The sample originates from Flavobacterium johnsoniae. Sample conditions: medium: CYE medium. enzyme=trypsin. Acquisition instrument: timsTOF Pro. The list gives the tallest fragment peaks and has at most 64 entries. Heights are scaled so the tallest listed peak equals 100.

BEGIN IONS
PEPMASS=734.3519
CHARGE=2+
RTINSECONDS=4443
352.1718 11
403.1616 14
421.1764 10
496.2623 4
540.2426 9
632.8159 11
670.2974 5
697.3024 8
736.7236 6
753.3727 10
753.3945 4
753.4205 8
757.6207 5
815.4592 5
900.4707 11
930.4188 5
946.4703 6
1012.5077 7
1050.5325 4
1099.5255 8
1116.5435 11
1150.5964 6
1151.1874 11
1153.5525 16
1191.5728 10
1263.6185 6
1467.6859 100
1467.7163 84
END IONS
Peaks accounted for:
  496.2623 y(4)
  753.3945 y(6)
  900.4707 y(7)
  1116.5435 y(9)
  1263.6185 y(10)
  352.1718 b(3)
  1099.5255 y(9)-NH3
  697.3024 b(6)-H2O
  1467.7163 p
Peptide call: GFFSEFKEFAMK [probable, 90%]
Modifications: none; Share of listed intensity explained: 38%; Backbone bonds with an ion: 5 of 11; Organism: Flavobacterium johnsoniae; Neutral mass: 1466.689 Da